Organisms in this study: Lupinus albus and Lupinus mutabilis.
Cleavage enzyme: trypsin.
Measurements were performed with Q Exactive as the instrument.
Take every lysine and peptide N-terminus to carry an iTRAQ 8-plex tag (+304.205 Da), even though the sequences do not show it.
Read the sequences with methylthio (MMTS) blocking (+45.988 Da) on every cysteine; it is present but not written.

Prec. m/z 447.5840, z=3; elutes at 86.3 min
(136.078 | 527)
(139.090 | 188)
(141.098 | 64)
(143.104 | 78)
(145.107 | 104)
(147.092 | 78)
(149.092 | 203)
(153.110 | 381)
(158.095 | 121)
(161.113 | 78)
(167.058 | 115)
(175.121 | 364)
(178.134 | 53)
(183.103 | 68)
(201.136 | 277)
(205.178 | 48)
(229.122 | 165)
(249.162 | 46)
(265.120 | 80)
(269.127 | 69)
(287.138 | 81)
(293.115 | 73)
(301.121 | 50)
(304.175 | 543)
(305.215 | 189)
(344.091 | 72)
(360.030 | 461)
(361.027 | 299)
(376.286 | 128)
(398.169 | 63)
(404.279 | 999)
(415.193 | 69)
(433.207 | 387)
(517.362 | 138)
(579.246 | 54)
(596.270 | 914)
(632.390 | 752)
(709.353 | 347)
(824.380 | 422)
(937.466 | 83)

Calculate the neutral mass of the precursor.
With 1.00728 as the proton mass, (m/z − 1.00728) × 3 = 1339.730 Da.

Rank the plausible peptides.
1. VLDIYEER | 99%

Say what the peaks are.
{"immonium Y": 136.08, "y(1)-NH3": 158.10, "y(1)": 175.12, "int YE-CO": 265.12, "y(2)-NH3": 287.14, "int YE": 293.12, "whole tag": 305.22, "a(1)": 376.29, "b(1)": 404.28, "y(3)-H2O": 415.19, "y(3)": 433.21, "b(2)": 517.36, "y(4)-NH3": 579.25, "y(4)": 596.27, "b(3)": 632.39, "y(5)": 709.35, "y(6)": 824.38, "y(7)": 937.47}

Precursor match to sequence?
The theoretical m/z is 447.5836, which gives an error of +0.8 ppm.

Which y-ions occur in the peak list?
y1, y3, y4, y5, y6 and y7.

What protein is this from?
glutathione transferase (Lalb_Chr15g0081631, A0A6A5PD15, Lupinus albus), residues 142 to 149; the same sequence is also encoded elsewhere (other genes: 3).

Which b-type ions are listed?
b1, b2 and b3.